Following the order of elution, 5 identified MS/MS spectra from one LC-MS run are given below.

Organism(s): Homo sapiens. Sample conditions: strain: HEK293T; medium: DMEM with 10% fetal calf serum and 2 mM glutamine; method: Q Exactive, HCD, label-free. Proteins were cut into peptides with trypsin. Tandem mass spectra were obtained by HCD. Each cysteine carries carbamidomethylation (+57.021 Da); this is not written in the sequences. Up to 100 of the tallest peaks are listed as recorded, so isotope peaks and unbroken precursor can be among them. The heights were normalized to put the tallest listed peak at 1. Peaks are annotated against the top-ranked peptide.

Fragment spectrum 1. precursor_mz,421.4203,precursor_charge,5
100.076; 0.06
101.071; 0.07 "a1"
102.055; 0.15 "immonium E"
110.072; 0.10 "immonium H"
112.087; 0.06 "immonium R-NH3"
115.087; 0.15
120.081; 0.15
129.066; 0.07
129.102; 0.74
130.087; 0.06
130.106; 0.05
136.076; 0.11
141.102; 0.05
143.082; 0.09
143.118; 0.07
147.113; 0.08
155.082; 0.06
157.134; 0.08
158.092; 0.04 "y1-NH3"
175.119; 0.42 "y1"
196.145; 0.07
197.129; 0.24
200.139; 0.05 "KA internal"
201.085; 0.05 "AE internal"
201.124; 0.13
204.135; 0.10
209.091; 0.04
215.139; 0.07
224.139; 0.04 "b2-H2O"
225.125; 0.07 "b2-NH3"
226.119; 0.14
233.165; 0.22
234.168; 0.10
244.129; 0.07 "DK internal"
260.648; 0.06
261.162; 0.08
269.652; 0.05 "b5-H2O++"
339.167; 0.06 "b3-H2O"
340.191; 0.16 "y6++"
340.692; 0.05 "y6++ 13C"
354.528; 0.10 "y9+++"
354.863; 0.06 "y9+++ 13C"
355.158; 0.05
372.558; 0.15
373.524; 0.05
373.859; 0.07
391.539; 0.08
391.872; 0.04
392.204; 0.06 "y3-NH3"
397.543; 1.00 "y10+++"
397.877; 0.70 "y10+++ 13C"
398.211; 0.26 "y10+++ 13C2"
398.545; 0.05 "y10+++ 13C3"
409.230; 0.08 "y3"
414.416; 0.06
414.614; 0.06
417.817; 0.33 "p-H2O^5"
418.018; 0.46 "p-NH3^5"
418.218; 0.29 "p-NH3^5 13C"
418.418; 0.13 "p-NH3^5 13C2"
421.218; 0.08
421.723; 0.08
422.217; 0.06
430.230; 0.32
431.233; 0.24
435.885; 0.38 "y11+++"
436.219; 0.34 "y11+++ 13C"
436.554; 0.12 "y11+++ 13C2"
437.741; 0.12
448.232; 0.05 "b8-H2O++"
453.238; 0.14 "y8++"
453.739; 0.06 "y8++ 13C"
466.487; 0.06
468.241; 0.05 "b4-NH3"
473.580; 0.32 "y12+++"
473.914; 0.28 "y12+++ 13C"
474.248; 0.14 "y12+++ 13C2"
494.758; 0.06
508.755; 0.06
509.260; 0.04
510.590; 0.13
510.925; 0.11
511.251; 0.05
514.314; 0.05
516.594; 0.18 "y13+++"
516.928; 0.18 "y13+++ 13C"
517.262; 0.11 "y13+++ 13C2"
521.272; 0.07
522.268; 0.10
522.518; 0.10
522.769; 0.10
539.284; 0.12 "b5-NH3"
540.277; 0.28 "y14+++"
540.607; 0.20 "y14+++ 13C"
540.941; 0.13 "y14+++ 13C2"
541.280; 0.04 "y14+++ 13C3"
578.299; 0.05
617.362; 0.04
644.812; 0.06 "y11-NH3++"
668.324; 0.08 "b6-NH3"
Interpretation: QLDKAELDERPEGGRPHR
Certainty: 99%
Formula: C87H143N31O30
Theoretical neutral mass: 2102.0617 Da
Taxon: Homo sapiens
Order not shown by the fragments: Q1-K4, P11-E12, G13-R15, P16-H17

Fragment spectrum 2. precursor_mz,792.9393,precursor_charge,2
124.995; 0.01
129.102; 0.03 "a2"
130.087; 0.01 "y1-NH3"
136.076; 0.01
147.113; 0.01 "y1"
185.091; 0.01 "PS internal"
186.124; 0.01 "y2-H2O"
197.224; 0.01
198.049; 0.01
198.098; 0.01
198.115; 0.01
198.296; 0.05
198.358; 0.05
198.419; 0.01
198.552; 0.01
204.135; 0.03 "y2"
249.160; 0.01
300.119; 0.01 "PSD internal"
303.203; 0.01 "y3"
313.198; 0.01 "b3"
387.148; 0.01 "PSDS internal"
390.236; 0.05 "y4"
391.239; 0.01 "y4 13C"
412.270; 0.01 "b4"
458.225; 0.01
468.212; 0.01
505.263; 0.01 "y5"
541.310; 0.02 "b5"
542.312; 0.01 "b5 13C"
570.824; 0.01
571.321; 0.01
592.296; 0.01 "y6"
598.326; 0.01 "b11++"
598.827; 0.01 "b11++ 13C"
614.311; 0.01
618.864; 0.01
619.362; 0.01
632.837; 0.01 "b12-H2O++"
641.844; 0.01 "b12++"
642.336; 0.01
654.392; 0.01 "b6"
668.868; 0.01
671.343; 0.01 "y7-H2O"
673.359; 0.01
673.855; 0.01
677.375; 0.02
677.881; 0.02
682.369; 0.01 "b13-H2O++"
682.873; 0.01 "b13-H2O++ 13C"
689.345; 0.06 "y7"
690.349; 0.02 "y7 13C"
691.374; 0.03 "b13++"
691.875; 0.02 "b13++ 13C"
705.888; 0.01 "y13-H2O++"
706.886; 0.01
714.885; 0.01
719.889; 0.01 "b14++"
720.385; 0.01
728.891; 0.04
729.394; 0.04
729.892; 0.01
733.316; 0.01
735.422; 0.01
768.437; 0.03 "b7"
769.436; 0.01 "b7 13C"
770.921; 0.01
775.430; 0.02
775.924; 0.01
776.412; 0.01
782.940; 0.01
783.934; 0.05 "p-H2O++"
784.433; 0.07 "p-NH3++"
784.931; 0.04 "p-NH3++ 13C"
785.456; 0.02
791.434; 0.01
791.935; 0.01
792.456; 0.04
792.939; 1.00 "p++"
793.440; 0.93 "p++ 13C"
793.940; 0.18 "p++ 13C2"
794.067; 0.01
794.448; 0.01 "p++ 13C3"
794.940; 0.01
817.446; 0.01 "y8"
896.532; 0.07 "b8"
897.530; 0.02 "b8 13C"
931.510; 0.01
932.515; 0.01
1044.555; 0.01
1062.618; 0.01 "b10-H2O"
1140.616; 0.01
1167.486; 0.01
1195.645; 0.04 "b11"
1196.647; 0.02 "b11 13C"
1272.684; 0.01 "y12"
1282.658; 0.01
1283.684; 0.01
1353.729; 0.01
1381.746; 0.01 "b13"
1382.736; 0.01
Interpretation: GVRVELNKPSDSVGK
Certainty: 99%
Formula: C67H117N21O23
Theoretical neutral mass: 1583.8631 Da
Taxon: Homo sapiens
Order not shown by the fragments: G1-R3

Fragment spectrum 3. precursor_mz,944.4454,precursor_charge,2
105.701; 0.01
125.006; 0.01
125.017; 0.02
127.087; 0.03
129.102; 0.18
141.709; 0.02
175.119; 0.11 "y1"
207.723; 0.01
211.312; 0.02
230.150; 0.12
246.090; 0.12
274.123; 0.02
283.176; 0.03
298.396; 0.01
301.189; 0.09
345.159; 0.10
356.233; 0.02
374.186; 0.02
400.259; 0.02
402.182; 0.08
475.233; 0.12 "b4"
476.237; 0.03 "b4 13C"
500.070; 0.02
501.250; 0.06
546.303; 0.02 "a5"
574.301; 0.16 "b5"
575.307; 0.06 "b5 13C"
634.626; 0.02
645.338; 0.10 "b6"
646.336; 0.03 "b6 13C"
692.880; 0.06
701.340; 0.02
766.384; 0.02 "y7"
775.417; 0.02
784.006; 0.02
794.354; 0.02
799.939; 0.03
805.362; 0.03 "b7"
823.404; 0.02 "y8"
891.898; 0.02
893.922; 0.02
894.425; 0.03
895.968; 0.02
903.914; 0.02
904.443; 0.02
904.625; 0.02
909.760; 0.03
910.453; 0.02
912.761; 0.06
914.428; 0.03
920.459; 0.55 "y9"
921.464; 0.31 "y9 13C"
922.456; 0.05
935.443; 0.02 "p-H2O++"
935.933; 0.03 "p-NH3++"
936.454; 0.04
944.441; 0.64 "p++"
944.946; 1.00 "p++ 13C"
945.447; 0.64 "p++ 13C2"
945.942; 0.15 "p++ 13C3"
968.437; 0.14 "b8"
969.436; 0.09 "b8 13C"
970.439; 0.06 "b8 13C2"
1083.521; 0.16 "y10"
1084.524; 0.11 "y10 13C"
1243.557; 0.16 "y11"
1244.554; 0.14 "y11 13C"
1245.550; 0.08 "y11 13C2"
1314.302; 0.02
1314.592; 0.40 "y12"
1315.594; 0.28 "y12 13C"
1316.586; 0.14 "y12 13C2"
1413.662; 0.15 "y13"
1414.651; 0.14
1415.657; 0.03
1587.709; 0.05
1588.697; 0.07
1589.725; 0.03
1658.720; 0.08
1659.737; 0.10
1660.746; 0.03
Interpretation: (carb)-TKAMVACYPGNGTGYVR
Certainty: 99%
Formula: C80H126N24O25S2
Theoretical neutral mass: 1886.8767 Da
Taxon: Homo sapiens
Order not shown by the fragments: T1-M4, N11-V16

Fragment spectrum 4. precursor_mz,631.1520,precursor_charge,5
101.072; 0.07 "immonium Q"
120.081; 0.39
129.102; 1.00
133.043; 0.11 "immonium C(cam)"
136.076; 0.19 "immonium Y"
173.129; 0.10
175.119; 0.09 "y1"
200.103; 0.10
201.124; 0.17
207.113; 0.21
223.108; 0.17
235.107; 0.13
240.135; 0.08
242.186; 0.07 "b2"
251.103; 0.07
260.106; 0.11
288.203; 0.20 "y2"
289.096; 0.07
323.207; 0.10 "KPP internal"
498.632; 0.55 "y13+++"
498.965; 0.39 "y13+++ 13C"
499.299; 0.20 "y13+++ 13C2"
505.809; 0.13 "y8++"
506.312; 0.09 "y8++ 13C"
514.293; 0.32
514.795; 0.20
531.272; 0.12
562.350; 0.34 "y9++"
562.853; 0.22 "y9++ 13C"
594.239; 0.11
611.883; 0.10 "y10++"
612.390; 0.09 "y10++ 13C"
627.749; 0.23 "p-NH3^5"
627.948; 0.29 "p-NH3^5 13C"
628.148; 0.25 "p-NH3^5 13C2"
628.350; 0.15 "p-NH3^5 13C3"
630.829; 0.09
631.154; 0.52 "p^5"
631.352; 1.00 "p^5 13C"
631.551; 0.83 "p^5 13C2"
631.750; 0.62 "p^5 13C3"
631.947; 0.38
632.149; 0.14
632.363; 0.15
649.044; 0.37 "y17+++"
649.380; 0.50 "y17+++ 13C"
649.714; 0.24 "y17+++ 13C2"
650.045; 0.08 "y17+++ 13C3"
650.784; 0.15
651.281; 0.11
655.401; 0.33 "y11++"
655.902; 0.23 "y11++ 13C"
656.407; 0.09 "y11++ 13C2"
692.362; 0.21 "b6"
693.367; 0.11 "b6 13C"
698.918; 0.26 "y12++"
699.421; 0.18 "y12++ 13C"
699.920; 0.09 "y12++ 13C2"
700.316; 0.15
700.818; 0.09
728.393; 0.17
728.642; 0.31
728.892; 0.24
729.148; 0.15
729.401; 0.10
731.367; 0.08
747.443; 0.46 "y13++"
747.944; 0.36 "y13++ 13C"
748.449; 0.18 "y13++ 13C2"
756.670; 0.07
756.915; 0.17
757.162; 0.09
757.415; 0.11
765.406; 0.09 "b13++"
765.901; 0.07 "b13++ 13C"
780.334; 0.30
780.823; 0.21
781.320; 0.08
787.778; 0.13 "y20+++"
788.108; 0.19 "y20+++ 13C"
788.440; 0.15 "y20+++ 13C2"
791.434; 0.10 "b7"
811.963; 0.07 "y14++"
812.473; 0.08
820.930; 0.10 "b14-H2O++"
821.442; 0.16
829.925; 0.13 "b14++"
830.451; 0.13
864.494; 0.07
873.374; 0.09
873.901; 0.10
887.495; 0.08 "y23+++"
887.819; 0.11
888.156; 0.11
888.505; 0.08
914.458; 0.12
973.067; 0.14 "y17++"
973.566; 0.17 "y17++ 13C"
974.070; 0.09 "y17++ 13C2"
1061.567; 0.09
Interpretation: KLSYAEVCQKPPKEPSSVLVQPLRELR
Certainty: 99%
Formula: C140H235N39O41S
Theoretical neutral mass: 3150.7223 Da
Taxon: Homo sapiens
Order not shown by the fragments: K1-L2, S3-Y4, A5-E6, C8-K10, P11-K13, V20-E25

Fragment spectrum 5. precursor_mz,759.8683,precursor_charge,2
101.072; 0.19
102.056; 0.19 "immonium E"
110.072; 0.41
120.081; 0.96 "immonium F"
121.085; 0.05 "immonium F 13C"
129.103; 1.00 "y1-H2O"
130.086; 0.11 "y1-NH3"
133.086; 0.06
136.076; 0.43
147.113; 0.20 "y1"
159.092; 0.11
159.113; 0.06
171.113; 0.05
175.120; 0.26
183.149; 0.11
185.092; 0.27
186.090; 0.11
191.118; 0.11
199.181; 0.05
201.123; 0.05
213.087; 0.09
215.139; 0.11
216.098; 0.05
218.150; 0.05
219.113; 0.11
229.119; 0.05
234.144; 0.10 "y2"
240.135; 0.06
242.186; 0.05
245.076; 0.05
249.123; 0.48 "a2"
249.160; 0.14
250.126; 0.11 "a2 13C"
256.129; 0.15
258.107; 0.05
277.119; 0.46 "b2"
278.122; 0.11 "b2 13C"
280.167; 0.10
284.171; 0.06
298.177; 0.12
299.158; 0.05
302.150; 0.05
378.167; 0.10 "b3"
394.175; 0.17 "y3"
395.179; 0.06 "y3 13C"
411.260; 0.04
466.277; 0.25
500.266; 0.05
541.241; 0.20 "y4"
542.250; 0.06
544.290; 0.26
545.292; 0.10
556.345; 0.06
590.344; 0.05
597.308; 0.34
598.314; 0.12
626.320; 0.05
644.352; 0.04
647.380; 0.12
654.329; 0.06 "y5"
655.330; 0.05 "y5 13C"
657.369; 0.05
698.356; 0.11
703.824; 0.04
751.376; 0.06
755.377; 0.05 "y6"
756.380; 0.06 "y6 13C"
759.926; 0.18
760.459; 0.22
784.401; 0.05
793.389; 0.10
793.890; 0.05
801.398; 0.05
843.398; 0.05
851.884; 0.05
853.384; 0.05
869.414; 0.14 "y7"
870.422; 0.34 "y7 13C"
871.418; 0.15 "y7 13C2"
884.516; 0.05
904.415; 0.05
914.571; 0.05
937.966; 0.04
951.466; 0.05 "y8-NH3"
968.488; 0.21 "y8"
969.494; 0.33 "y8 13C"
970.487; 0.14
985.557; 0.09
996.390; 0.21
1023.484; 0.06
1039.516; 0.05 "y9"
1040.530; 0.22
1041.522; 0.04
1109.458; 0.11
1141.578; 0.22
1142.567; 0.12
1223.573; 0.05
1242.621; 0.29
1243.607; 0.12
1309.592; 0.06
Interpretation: FETTAVNTLFCSK at M+1
Certainty: 90%
Formula: C67H104N16O22S
Theoretical neutral mass: 1516.7232 Da
Taxon: Homo sapiens
Order not shown by the fragments: F1-E2